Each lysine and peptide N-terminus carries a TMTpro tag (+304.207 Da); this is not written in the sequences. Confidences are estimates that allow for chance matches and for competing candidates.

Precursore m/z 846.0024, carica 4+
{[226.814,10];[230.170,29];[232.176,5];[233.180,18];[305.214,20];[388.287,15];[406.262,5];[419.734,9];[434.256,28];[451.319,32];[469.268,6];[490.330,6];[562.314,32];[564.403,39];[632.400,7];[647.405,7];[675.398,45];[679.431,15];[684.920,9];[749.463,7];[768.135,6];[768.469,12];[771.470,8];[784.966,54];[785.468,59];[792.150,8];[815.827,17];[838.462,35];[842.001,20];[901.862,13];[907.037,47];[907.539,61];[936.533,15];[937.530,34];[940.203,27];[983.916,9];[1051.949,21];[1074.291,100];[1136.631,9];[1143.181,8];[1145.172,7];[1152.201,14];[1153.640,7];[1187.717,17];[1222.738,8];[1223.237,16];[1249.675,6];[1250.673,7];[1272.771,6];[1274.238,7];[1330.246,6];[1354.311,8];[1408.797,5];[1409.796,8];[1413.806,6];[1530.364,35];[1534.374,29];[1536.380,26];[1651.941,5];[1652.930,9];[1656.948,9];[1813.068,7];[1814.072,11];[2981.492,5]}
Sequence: EQIYVAAGKPLSFKQEDIK
Certainty: 99%
Modifications: only the fixed ones; Error: -1.7 ppm; Matched intensity: 55%; Bonds covered: 13 of 18; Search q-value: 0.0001; Protein match: Pyruvate carboxylase (Bd3861, Q6MGR3); Protein positions: 314-332
Peaks accounted for:
{[226.814,10] [?];[230.170,29] [?];[232.176,5] [?];[233.180,18] [?];[305.214,20] [whole tag];[388.287,15] [?];[406.262,5] [a1+];[419.734,9] [?];[434.256,28] [b1+];[451.319,32] [y1+];[469.268,6] [?];[490.330,6] [internal GK];[562.314,32] [b2+];[564.403,39] [y2+];[632.400,7] [internal AAGK];[647.405,7] [a3+];[675.398,45] [b3+];[679.431,15] [y3+];[684.920,9] [y6++];[749.463,7] [?];[768.135,6] [y12+++];[768.469,12] [y12+++ M+1];[771.470,8] [?];[784.966,54] [b9++];[785.468,59] [b9++ M+1];[792.150,8] [?];[815.827,17] [b14+++];[838.462,35] [b4+];[842.001,20] [?];[901.862,13] [?];[907.037,47] [y10++];[907.539,61] [y10++ M+1];[936.533,15] [y5+];[937.530,34] [b5+];[940.203,27] [?];[983.916,9] [?];[1051.949,21] [?];[1074.291,100] [?];[1136.631,9] [b8+];[1143.181,8] [y12-NH3++];[1145.172,7] [?];[1152.201,14] [?];[1153.640,7] [?];[1187.717,17] [?];[1222.738,8] [y14++];[1223.237,16] [b14++];[1249.675,6] [?];[1250.673,7] [?];[1272.771,6] [?];[1274.238,7] [?];[1330.246,6] [?];[1354.311,8] [?];[1408.797,5] [?];[1409.796,8] [?];[1413.806,6] [?];[1530.364,35] [?];[1534.374,29] [?];[1536.380,26] [?];[1651.941,5] [?];[1652.930,9] [?];[1656.948,9] [?];[1813.068,7] [y10+];[1814.072,11] [y10+ M+1];[2981.492,5] [?]}

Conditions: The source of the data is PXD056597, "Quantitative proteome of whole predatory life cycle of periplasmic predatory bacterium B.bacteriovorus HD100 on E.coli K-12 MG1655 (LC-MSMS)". Source species: Bdellovibrio bacteriovorus HD100. Experimental condition: strain: HD100 and K-12 MG1655; material: cell pellet; genotype: wild type; medium: Ca/HEPES buffer. The digestion used trypsin. MS/MS acquired on Orbitrap Fusion Lumos.